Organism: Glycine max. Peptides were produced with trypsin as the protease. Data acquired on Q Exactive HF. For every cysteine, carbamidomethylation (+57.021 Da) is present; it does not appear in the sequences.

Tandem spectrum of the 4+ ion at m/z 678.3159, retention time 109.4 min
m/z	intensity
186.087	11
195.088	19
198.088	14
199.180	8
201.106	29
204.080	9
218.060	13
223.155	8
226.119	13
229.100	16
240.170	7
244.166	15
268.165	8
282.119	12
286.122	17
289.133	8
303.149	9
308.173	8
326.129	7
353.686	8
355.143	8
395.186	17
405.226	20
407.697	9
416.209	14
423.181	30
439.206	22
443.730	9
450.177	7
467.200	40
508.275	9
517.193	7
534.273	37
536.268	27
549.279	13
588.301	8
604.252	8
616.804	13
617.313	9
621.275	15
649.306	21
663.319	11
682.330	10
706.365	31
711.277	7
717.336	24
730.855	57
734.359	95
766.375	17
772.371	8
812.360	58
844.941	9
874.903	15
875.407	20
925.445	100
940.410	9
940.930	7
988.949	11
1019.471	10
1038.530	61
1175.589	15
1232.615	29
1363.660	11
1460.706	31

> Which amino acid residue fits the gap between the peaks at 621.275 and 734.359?
The interval measures 113.084 and matches leucine or isoleucine (L/I), residue mass 113.084.

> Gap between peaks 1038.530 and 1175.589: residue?
The gap amounts to 137.059; the matching residue is histidine (H) at residue mass 137.059.

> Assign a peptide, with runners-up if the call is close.
ANSGHPGLPMGCAPMGHILYDEVMR
Assignment confidence: confident, 99%

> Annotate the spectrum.
405.226 (y3); 534.273 (y4); 812.360 (y6); 925.445 (y7); 1038.530 (y8); 1175.589 (y9); 588.301 (y9^2); 1232.615 (y10); 616.804 (y10^2); 1363.660 (y11); 682.330 (y11^2); 1460.706 (y12); 730.855 (y12^2); 766.375 (y13^2); 874.903 (y15^2); 988.949 (y17^2); 186.087 (b2); 467.200 (b5); 621.275 (b7); 734.359 (b8); 416.209 (b9^2); 1019.471 (b11); 289.133 (y2-NH3); 450.177 (b5-NH3); 604.252 (b7-NH3); 717.336 (b8-NH3); 407.697 (b9-NH3^2); 439.206 (a5); 706.365 (a8); 195.088 (internal GH); 201.106 (internal PM-CO); 218.060 (internal GC); 229.100 (internal PM); 268.165 (internal PGL); 282.119 (internal SGH); 286.122 (internal PMG); 308.173 (internal GHI); 326.129 (internal MGH); 423.181 (internal PMGH); 517.193 (internal PMGCA); 536.268 (internal PMGHI); 875.407 (y15^2 iso1)